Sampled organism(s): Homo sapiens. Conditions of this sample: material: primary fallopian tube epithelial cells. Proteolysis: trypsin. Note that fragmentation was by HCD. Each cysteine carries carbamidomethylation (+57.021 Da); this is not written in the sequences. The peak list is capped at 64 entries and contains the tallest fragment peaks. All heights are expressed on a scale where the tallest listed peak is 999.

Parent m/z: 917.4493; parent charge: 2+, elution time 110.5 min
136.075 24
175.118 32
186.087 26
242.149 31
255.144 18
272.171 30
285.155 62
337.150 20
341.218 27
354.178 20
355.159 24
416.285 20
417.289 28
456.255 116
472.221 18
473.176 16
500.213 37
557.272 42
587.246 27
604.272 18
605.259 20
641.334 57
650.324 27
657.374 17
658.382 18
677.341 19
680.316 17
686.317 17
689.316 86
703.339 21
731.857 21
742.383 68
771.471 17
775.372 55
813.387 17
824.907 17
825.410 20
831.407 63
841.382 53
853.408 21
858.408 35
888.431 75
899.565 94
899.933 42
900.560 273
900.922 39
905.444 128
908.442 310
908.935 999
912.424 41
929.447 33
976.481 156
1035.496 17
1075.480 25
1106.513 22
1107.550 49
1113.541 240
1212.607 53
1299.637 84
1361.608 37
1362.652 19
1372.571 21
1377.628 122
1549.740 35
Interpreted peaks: y1 at 175.12 | y2 at 272.17 | y4 at 456.26 | y6 at 641.33 | y7 at 742.38 | y8 at 905.44 | y9 at 976.48 | y10 at 1113.54 | y10^2 at 557.27 | y11 at 1212.61 | y12 at 1299.64 | y12^2 at 650.32 | y13^2 at 731.86 | y14 at 1549.74 | y14^2 at 775.37 | y15^2 at 824.91 | y16^2 at 853.41 | b2 at 186.09 | b3 at 285.16 | b8 at 858.41 | b9 at 929.45 | y2-NH3 at 255.14 | b4-H2O at 354.18 | b4-NH3 at 355.16 | b6-H2O at 604.27 | b6-NH3 at 605.26 | b7-H2O at 703.34 | b8-NH3 at 841.38 | b9-NH3 at 912.42 | b10-NH3 at 1075.48 | b13-NH3 at 1361.61 | precursor-H2O^2 at 908.44 | precursor-NH3^2 at 908.94 | imm. Y at 136.08 | y15^2+i at 825.41
Assignment: QGVSYSVHAYTGQPSPR (99%)
Modified residues: none
Molecular formula: C80H120N24O26
Protein match: Mitotic interactor and substrate of PLK1 (MISP, Q8IVT2)
Position in protein: 64-80